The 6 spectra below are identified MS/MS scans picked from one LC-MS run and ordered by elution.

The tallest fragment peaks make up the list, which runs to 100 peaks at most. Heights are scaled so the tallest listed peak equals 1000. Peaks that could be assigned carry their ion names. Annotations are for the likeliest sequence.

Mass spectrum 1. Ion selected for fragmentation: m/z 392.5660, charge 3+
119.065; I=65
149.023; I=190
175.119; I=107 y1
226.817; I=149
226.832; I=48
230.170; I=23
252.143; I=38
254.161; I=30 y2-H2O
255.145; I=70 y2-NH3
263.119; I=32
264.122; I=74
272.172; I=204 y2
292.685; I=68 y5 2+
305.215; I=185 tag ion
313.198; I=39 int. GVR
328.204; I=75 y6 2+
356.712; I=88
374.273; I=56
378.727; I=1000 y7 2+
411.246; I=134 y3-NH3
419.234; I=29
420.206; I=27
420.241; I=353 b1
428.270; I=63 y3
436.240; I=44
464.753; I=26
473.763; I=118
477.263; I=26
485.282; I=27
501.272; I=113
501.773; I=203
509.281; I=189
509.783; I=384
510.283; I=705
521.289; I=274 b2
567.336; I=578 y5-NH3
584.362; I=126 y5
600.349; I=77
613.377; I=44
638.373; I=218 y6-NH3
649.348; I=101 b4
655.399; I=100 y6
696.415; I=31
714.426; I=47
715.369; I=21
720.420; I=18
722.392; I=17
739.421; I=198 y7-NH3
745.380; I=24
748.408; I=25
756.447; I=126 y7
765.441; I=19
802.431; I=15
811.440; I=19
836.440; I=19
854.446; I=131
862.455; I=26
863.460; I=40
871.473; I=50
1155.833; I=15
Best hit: (tmtpro)-DTAGVRPR
Reliability: very strong
Chemical formula: C43[13C]7H87N15[15N]2O15
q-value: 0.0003

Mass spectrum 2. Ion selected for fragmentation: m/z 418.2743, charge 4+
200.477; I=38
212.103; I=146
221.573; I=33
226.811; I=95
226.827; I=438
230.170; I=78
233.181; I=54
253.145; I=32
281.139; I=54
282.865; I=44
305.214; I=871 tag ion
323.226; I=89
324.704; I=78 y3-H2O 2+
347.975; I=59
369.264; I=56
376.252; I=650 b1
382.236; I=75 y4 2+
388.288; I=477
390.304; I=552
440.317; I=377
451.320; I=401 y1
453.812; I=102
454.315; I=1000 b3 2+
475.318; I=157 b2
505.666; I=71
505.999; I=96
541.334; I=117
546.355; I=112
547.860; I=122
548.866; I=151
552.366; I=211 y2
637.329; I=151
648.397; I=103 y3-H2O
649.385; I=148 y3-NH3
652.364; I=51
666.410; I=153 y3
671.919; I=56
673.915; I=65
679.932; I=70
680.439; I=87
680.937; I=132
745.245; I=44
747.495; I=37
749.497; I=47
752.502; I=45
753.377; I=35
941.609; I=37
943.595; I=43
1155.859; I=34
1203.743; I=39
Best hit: (tmtpro)-AVK(tmtpro)PNTK(tmtpro)
Reliability: very strong
Chemical formula: C57[13C]21H135N13[15N]6O19
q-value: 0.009

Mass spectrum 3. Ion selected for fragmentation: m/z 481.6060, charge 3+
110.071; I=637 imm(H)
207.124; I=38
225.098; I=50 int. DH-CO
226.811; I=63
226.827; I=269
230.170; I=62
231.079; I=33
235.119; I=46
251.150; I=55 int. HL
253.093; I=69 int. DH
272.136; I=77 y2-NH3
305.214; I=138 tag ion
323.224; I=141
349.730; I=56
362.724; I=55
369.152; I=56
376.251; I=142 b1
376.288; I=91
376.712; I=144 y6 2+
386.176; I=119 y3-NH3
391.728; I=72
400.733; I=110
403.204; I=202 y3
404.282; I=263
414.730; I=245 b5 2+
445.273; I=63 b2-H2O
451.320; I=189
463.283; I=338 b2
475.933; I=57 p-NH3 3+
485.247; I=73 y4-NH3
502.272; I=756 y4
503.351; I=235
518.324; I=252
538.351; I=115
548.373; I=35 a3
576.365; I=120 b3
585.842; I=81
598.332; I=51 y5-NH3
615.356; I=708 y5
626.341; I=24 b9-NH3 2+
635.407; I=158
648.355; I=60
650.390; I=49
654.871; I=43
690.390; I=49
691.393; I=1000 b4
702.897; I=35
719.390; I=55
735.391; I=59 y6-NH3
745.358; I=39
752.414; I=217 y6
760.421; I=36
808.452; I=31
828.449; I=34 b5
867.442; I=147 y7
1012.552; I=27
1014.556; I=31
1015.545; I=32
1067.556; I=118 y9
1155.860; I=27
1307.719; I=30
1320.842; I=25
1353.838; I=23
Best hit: (tmtpro)-ASIDHLVNNR
Reliability: very strong
Chemical formula: C55[13C]7H104N18[15N]2O19
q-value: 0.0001

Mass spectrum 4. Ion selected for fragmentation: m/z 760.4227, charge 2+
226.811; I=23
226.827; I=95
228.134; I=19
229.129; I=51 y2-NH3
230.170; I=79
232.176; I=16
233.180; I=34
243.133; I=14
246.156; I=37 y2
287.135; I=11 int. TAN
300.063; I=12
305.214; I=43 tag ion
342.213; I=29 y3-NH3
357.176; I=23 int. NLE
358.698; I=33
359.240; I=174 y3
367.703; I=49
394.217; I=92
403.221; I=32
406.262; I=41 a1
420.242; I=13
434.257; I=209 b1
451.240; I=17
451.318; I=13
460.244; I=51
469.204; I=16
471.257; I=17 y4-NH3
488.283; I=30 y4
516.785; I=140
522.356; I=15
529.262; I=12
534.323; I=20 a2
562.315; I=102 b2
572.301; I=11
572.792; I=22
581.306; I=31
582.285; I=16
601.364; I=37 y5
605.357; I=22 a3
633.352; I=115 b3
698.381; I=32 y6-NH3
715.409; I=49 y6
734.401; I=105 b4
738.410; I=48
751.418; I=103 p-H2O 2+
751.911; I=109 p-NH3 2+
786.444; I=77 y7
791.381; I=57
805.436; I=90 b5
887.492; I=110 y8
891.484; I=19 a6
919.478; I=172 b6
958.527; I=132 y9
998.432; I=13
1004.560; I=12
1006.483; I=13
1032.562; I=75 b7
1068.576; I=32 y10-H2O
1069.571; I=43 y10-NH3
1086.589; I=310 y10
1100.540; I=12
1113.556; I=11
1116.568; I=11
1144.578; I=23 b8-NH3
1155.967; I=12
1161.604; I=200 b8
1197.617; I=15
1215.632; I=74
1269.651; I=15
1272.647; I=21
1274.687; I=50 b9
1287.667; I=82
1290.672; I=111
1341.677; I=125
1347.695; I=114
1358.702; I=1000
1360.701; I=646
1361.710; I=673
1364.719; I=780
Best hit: (tmtpro)-EQATANLEIAR
Reliability: very strong
Chemical formula: C58[13C]7H111N17[15N]2O22
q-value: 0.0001

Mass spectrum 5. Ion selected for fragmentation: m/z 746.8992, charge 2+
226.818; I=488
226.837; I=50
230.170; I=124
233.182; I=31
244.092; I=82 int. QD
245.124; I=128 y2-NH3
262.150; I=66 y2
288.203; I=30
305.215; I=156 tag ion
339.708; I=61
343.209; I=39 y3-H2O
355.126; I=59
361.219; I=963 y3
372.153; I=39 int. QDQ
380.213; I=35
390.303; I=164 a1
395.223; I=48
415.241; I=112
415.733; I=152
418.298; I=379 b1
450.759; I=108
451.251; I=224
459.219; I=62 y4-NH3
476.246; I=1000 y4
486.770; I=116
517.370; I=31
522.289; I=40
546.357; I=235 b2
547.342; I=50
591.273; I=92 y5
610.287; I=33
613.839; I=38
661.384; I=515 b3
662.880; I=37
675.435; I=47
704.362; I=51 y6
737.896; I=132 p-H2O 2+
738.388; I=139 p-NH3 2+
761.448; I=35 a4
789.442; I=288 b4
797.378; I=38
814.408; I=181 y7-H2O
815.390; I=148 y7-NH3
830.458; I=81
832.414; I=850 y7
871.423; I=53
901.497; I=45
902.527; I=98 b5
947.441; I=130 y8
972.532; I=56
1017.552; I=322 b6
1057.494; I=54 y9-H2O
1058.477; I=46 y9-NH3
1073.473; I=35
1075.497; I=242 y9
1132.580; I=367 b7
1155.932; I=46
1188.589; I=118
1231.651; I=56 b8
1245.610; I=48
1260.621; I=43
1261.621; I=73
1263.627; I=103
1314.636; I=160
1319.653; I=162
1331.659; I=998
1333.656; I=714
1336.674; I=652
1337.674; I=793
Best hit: (tmtpro)-LQDQIDDVSR
Reliability: strong
Chemical formula: C56[13C]7H106N16[15N]2O23
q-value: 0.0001

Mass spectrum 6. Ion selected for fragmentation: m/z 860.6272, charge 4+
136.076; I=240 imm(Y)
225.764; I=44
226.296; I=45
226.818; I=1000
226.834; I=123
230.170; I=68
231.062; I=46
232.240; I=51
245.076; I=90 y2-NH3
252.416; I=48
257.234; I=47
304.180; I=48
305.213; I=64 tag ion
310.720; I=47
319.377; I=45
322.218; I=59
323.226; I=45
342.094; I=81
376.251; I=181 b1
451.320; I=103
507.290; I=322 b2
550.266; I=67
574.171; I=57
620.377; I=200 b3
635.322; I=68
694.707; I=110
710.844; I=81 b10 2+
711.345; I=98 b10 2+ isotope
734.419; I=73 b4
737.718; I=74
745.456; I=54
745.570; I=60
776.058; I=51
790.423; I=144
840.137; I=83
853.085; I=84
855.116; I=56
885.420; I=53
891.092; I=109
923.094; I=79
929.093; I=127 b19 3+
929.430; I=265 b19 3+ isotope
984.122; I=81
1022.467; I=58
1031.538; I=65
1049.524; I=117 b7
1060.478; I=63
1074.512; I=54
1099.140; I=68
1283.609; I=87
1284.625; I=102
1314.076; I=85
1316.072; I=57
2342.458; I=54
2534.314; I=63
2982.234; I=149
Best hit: (tmtpro)-AMLNGEEYAHLK(tmtpro)DEDDDDDYDDNE
Reliability: strong
Chemical formula: C131[13C]14H213N31[15N]4O59S
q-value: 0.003

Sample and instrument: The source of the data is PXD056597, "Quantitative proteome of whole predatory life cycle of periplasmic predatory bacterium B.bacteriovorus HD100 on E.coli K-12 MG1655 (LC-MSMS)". The biological material was derived from Bdellovibrio bacteriovorus HD100. Experimental condition: strain: HD100 and K-12 MG1655; material: cell pellet; genotype: wild type; medium: Ca/HEPES buffer. Protease: trypsin. Note that the instrument was Orbitrap Fusion Lumos.